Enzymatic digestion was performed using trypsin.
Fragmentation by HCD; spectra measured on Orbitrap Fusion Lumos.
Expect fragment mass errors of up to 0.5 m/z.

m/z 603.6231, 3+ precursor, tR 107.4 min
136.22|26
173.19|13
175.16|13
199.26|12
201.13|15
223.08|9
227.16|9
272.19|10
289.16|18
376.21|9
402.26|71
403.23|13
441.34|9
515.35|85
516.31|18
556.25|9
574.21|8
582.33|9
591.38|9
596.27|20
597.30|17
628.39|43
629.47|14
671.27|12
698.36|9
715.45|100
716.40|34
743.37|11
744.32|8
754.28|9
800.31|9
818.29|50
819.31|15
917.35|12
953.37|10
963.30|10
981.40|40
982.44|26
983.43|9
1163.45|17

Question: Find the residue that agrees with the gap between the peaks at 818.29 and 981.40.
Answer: With a residue mass of 163.06, tyrosine (Y) matches the gap of 163.11.

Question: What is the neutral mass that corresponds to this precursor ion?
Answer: That works out to 1807.847 Da: (m/z − 1.00728) × 3.

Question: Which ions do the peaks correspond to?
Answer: 175.16 (y1 +R) | 289.16 (y2 +N) | 402.26 (y3 +L) | 515.35 (y4 +I) | 628.39 (y5 +L) | 715.45 (y6 +S) | 574.21 (b4) | 818.29 (b6 +ED) | 981.40 (b7 +Y) | 591.38 (b9++ +LS) | 272.19 (y2-NH3) | 698.36 (y6-NH3) | 227.16 (b2-H2O) | 556.25 (b4-H2O) | 800.31 (b6-H2O) | 963.30 (b7-H2O) | 1163.45 (b9-H2O) | 582.33 (b9-H2O++) | 136.22 (Y immonium) | 403.23 (y3 13C) | 516.31 (y4 13C) | 629.47 (y5 13C) | 716.40 (y6 13C) | 819.31 (b6 13C) | 982.44 (b7 13C)

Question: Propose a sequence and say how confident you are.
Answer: M[+15.9949]PC[+125.0477]TEDYLSLILNR
Probability correct: 99%